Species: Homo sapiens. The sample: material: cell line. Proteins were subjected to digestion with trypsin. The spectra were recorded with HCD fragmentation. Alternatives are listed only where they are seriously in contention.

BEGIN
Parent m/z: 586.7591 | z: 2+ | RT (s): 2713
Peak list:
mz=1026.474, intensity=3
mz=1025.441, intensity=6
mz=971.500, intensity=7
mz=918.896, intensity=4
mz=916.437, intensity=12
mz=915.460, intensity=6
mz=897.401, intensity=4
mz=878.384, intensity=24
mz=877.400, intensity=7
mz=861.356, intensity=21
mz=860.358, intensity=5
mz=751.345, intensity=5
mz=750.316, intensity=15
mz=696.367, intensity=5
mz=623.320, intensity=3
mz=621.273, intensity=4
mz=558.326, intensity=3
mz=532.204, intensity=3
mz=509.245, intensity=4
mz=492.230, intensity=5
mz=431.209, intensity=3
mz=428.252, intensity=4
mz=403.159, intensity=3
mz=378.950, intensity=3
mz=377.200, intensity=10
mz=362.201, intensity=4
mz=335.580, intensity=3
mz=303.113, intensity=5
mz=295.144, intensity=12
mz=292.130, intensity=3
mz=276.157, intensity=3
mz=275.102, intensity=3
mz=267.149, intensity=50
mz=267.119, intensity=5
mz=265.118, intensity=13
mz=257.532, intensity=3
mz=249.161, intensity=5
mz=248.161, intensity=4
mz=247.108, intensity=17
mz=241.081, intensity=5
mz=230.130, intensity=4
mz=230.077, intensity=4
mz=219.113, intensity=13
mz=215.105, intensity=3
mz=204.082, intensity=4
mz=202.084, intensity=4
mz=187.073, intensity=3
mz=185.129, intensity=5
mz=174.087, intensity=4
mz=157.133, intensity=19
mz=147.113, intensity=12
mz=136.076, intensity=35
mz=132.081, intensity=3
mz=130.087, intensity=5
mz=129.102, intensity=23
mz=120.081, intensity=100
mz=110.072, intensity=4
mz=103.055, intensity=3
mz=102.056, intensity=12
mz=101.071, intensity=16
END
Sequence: FFQEEN(deam)TEK
Estimated probability: 0.99
Theoretical neutral mass: 1171.5033 Da | Precursor mass error: +0.3 ppm | Backbone bonds with an ion: 8 of 8 | Protein match: 26S proteasome non-ATPase regulatory subunit 12 (PSMD12, O00232) | Protein positions: 213-221
Peaks accounted for: [(120.08, "imm F"), (267.15, "a(2)+"), (878.38, "y(7)+"), (129.10, "y(1)-H2O+"), (861.36, "y(7)-NH3+"), (101.07, "imm Q"), (750.32, "y(6)+"), (295.14, "b(2)+"), (102.06, "imm E"), (147.11, "y(1)+"), (377.20, "y(3)+"), (1025.44, "y(8)+"), (130.09, "y(1)-NH3+"), (492.23, "y(4)+"), (860.36, "y(7)-H2O+"), (621.27, "y(5)+"), (276.16, "y(2)+")]